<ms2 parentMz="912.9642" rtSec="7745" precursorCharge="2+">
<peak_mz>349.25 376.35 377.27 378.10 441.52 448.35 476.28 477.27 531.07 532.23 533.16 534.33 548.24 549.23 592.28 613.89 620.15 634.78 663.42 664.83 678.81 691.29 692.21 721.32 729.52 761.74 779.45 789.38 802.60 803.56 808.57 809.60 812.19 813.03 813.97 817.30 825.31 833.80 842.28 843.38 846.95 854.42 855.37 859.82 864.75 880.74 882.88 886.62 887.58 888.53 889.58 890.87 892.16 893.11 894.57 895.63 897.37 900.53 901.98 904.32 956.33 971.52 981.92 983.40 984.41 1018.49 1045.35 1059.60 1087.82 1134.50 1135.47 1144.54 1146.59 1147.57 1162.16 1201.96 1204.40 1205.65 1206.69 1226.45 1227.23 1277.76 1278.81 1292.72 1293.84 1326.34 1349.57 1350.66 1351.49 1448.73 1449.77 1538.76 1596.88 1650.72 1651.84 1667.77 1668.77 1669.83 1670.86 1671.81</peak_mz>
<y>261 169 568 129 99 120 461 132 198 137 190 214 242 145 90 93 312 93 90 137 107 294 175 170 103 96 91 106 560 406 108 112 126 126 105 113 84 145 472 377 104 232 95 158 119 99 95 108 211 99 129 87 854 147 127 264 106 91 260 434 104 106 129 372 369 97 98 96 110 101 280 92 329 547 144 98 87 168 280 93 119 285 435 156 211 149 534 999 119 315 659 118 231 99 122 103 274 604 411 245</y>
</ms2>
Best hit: [+229.1629]-FVGSAYEYMPYLR
Estimated probability: 99%
Modifications: a TMT 6/10/11-plex tag on the N-terminus | Molecular formula: C84[13C]4H126N17[15N]O22S | Precursor error: +1.0 ppm | Bond coverage: 10 of 12 | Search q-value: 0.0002 | Organism: Paratrimastix pyriformis
What each peak is:
y4: 548.24
y6: 842.28
y7: 971.52
y8: 1134.50
y9: 1205.65
y10: 1292.72
y11: 1349.57
y12: 1448.73
b1: 377.27
b2: 476.28
b3: 533.16
b4: 620.15
b5: 691.29
b6: 854.42
b7: 983.40
b8: 1146.59
b9: 1277.76
b12: 1650.72
y6-NH3: 825.31
a1: 349.25
a2: 448.35
a4: 592.28
a5: 663.42
parent-H2O^2: 904.32
b1 isotope: 378.10
b2 isotope: 477.27
b6 isotope: 855.37
b12 isotope: 1651.84

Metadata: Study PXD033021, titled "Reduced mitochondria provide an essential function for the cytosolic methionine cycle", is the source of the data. The sample was taken from Paratrimastix pyriformis. Experimental condition: material: cells; tmt channels: differential centrifugation subcellular fractions (LOPIT). Proteolysis: trypsin. The instrument was Orbitrap Fusion, and the fragmentation method was CID. The fragment scans are low resolution (about ±0.5 m/z).